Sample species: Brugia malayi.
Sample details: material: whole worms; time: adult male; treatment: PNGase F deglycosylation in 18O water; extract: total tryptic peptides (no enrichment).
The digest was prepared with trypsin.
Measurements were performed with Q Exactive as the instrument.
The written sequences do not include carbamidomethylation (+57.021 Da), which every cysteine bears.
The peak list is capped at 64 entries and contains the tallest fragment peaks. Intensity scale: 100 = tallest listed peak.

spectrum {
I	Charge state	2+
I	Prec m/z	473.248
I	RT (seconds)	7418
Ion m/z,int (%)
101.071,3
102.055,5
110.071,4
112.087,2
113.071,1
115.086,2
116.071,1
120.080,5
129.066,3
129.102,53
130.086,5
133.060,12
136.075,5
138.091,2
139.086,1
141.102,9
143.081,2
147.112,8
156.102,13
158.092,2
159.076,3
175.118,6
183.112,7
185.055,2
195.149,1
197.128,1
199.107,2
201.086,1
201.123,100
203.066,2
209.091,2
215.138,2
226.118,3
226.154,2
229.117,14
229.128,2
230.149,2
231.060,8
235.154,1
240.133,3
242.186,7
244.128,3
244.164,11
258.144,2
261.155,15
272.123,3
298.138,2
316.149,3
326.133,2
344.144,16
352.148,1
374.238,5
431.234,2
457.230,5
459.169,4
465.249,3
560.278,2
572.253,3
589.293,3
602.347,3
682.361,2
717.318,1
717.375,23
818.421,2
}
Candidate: DIDDLLKN
ID confidence: 99%
Molecular formula: C40H68N10O16 | Calculated mass: 944.4815 Da | Explained intensity: 56% | From protein: Glutathione peroxidase (Bm5237, A0A4E9FJY0) | Protein positions: 177-184 | Taxon: Brugia malayi
Peak assignments:
201.123	a2
717.375	y6
344.144	b3
261.155	y2
229.117	b2
133.060	y1
244.164	y4++
231.060	internal DD
242.186	internal LK
457.230	internal IDDL
374.238	y3
459.169	b4
244.128	y2-NH3
572.253	b5
316.149	a3
602.347	y5
203.066	internal DD-CO
326.133	b3-H2O